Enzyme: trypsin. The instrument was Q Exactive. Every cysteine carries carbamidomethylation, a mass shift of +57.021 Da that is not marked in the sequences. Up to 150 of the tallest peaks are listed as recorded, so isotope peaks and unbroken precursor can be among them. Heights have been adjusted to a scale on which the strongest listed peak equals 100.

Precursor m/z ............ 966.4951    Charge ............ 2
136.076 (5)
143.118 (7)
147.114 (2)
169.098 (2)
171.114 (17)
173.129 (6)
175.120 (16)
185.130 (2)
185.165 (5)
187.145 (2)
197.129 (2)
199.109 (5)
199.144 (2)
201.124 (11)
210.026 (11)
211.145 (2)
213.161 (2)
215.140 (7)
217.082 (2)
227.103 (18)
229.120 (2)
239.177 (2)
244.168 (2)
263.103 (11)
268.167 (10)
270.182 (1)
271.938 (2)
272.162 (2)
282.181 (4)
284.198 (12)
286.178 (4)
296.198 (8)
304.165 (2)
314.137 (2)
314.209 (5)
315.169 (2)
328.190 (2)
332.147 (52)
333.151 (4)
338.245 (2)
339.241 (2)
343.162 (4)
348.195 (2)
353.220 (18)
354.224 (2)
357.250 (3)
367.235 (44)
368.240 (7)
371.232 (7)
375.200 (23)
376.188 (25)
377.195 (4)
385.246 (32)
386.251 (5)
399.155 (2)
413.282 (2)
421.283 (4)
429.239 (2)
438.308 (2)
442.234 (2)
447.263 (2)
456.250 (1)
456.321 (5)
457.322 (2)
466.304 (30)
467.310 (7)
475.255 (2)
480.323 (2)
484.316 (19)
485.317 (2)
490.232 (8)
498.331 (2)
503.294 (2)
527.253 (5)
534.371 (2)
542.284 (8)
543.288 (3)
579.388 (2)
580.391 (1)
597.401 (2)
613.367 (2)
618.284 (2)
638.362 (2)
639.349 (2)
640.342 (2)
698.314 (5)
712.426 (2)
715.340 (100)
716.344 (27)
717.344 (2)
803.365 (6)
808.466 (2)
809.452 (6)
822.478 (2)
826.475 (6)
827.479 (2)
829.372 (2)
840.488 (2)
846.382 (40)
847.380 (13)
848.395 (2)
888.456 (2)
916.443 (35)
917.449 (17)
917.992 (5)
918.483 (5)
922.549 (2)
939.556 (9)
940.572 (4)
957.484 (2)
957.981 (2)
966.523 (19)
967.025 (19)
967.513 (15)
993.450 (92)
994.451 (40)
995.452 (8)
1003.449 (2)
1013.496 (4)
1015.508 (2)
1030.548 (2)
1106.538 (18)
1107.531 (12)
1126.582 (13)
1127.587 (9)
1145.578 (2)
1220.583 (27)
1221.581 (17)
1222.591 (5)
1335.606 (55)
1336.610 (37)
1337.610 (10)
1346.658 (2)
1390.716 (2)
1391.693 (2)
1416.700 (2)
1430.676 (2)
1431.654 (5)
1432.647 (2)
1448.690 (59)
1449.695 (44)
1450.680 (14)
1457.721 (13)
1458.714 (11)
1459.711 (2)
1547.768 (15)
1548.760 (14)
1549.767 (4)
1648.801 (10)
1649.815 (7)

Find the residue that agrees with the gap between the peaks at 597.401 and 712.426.
The step is 115.025; aspartate (D) has residue mass 115.027 and matches it.

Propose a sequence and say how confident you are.
VALTVIDNIFMPQDAER
Certainty: 95%

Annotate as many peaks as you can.
143.118 -> a2, 171.114 -> b2, 173.129 -> int. TV-CO, 175.120 -> y1, 185.130 -> int. AL, 185.165 -> int. VI-CO, 187.145 -> int. LT-CO, 197.129 -> int. LT-H2O, 201.124 -> int. TV, 213.161 -> int. VI, 215.140 -> int. LT, 229.120 -> int. ID, 268.167 -> int. ALT-H2O, 284.198 -> b3, 286.178 -> int. ALT, 296.198 -> int. LTV-H2O, 304.165 -> y2, 314.209 -> int. LTV, 328.190 -> int. VID, 343.162 -> int. IDN, 357.250 -> a4, 367.235 -> b4-H2O, 368.240 -> b4-H2O isotope, 375.200 -> y3, 385.246 -> b4, 386.251 -> b4 isotope, 429.239 -> int. TVID, 442.234 -> int. VIDN, 456.250 -> int. IDNI, 456.321 -> a5, 457.322 -> a5 isotope, 466.304 -> b5-H2O, 467.310 -> b5-H2O isotope, 484.316 -> b5, 485.317 -> b5 isotope, 490.232 -> y4, 579.388 -> b6-H2O, 580.391 -> b6-H2O isotope, 597.401 -> b6, 618.284 -> y5, 698.314 -> y6-NH3, 712.426 -> b7, 715.340 -> y6, 716.344 -> y6 isotope, 717.344 -> y6 2nd isotope, 808.466 -> b8-H2O, 809.452 -> b8-NH3, 826.475 -> b8, 827.479 -> b8 isotope, 846.382 -> y7, 847.380 -> y7 isotope, 939.556 -> b9, 993.450 -> y8, 994.451 -> y8 isotope, 995.452 -> y8 2nd isotope, 1106.538 -> y9, 1220.583 -> y10, 1221.581 -> y10 isotope, 1222.591 -> y10 2nd isotope, 1335.606 -> y11, 1336.610 -> y11 isotope, 1337.610 -> y11 2nd isotope, 1430.676 -> y12-H2O, 1431.654 -> y12-NH3, 1432.647 -> y12-NH3 isotope, 1448.690 -> y12, 1449.695 -> y12 isotope, 1547.768 -> y13, 1548.760 -> y13 isotope, 1549.767 -> y13 2nd isotope, 1648.801 -> y14, 1649.815 -> y14 isotope

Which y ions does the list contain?
y1, y2, y3, y4, y5, y6, y7, y8, y9, y10, y11, y12, y13 and y14.

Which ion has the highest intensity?
The signal at m/z 715.340 corresponds to y6, namely the last 6 residues (PQDAER), charge 1+.